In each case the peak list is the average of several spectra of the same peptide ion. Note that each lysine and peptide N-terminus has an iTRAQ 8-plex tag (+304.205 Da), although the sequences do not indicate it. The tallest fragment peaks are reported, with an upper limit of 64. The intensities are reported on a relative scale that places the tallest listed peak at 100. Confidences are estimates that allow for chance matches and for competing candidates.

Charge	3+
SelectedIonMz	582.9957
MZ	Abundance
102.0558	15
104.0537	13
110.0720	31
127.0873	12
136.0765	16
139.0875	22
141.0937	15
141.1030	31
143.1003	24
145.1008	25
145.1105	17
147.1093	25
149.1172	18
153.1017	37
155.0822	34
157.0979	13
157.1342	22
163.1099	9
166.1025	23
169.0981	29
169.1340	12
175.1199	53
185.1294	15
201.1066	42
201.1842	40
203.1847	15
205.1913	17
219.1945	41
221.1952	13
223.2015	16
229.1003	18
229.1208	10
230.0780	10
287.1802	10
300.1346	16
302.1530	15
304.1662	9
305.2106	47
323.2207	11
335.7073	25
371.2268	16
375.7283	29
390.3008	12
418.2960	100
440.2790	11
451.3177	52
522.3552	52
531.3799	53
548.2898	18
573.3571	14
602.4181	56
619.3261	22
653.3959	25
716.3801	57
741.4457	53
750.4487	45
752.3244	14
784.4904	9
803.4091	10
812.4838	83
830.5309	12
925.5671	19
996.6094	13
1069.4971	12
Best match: IIAIDNSPAMIER [secure, 99%]
PTMs: only the fixed ones; Species: Escherichia coli
Fragment annotation:
| m/z | ion |
|---|---|
| 175.1199 | y1 |
| 304.1662 | y2 |
| 548.2898 | y4 |
| 619.3261 | y5 |
| 716.3801 | y6 |
| 803.4091 | y7 |
| 418.2960 | b1 |
| 531.3799 | b2 |
| 602.4181 | b3 |
| 830.5309 | b5 |
| 390.3008 | a1 |
| 300.1346 | int(PAM) |
| 102.0558 | Imm-E |
| 104.0537 | Imm-M |
| 305.2106 | cleaved tag |

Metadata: Sample origin: Escherichia coli. The fragments were produced by HCD.